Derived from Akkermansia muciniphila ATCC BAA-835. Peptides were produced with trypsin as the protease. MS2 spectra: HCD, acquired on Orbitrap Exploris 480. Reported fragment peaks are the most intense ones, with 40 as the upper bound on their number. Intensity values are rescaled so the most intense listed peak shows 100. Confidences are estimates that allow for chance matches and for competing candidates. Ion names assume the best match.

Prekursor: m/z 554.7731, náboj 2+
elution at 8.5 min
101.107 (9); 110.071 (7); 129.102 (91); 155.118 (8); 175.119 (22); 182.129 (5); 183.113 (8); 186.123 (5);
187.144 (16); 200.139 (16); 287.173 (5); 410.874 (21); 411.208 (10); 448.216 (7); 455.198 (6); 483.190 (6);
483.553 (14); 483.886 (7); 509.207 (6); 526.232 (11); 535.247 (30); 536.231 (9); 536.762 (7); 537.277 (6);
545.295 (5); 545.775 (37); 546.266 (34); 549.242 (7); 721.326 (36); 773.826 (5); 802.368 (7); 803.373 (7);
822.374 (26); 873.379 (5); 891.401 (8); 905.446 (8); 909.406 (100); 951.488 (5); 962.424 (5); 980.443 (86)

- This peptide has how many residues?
  10 residues in total.

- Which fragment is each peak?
  y1 +R = 175.119, y4 +SGE = 448.216, y5 +S = 535.247, y6 +W = 721.326, y7 +T = 822.374, y8 +S = 909.406, y9 +A = 980.443, b2 +KA = 200.139, b3 +S = 287.173, y8-H2O = 891.401, y9-H2O = 962.424, b2-H2O = 182.129, b2-NH3 = 183.113, a1 = 101.107

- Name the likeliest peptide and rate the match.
  1) KASTWSSGER (0.99)

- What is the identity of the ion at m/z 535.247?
  It is y5 at m/z 535.247: the last 5 residues (SSGER), charge 1+.